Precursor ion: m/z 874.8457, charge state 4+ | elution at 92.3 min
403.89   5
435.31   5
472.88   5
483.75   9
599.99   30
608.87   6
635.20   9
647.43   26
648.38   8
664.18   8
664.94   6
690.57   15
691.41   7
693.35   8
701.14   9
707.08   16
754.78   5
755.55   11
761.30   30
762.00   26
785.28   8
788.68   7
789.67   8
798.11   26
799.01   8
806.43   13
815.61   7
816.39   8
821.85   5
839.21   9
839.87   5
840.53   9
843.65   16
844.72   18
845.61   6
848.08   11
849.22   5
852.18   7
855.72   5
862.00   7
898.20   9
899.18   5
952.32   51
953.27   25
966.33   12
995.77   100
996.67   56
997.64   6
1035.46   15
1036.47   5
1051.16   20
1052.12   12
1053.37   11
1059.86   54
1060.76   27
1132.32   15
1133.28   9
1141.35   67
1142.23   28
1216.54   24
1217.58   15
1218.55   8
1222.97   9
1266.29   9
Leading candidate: C(+57.02)QC(+57.02)DELC(+57.02)SYYQSC(+71.04)C(+57.02)TDYTAEC(+57.02)KPQVTR
Estimated probability: 0.30
Next best: none found
Peak labels: 785.28: y(13)^2, 952.32: y(15)^2, 635.20: y(15)^3, 995.77: y(16)^2, 664.18: y(16)^3, 1059.86: y(17)^2, 707.08: y(17)^3, 1141.35: y(18)^2, 761.30: y(18)^3, 1222.97: y(19)^2, 815.61: y(19)^3, 1266.29: y(20)^2, 844.72: y(20)^3, 693.35: b(5), 806.43: b(6), 966.33: b(7), 1216.54: b(9), 1035.46: b(8)-18, 1217.58: b(9)+i

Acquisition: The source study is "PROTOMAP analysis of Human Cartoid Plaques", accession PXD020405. Sample source (organism): Homo sapiens. Conditions of this sample: material: carotid atherosclerotic plaque tissue; clinical group: carotid atherosclerosis; method: SDS-PAGE in-gel tryptic digest, label-free LC-MS/MS; fraction: gel band 9. The protease used was trypsin. Fragmentation mode: CID. The fragment scans are low resolution (about ±0.5 m/z).